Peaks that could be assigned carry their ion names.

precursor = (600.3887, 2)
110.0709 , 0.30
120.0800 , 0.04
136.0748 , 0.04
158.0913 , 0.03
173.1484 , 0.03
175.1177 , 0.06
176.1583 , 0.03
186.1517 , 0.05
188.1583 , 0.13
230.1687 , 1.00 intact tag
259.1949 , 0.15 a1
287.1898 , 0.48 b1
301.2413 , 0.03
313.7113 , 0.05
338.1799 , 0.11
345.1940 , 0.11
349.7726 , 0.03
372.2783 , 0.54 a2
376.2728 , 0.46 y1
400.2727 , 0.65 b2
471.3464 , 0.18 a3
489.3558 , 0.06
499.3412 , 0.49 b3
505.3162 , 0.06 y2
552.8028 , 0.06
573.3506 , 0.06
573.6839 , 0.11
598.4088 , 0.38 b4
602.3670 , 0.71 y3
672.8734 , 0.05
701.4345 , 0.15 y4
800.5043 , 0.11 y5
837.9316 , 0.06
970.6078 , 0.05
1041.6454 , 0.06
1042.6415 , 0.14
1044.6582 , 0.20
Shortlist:
- [+229.1629]-GIVVPEK[+229.1629] | 0.99
Error: -5.2 ppm
Explained intensity: 74%
Backbone bonds with an ion: 6 of 6
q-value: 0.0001
Protein: Serine--tRNA ligase, cytoplasmic (Sars1, Q6P799)
Precursor neutral mass: 1198.763 Da

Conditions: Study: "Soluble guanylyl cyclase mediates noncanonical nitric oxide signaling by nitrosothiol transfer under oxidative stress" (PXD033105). The study's record names Mus musculus and Rattus norvegicus. Peptides were generated by digestion with trypsin. Instrument = Q Exactive HF.